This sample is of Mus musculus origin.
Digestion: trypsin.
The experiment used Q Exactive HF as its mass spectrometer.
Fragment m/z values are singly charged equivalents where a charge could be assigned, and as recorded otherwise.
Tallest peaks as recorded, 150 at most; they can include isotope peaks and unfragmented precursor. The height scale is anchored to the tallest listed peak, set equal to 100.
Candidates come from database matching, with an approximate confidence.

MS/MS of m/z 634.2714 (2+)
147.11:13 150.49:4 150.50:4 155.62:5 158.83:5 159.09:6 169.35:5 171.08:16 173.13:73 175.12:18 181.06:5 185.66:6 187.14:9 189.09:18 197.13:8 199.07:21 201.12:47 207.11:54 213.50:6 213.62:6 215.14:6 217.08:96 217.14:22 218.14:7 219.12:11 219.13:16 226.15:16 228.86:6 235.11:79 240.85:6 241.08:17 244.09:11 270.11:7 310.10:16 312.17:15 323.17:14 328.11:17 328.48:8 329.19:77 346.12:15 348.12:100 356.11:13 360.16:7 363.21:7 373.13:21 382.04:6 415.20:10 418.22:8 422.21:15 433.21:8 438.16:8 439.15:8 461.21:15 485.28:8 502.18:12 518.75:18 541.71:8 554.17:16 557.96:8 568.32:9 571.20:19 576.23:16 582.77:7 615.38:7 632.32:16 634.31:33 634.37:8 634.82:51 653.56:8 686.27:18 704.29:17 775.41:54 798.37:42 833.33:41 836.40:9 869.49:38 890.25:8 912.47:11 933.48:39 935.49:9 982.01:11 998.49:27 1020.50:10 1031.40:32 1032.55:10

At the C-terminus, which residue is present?
Residue: serine (S).

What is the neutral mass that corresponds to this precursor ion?
Applying (m/z − 1.00728) × 2 yields 1266.528 Da.

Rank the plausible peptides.
TDMIDQEESIS, 99%

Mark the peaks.
a2 (189.09), b2-H2O (199.07), y2-H2O (201.12), b2 (217.08), y2 (219.13), int. EES-H2O (328.11), int. EES (346.12), b3 (348.12), int. DMI (360.16), int. DQE (373.13), a4 (433.21), b4 (461.21), int. DQEE (502.18), b5 (576.23), b6-H2O (686.27), b6 (704.29), b7 (833.33), b9-H2O (1031.40)

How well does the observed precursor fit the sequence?
Compared with the calculated m/z (634.2716), the error amounts to -0.2 ppm.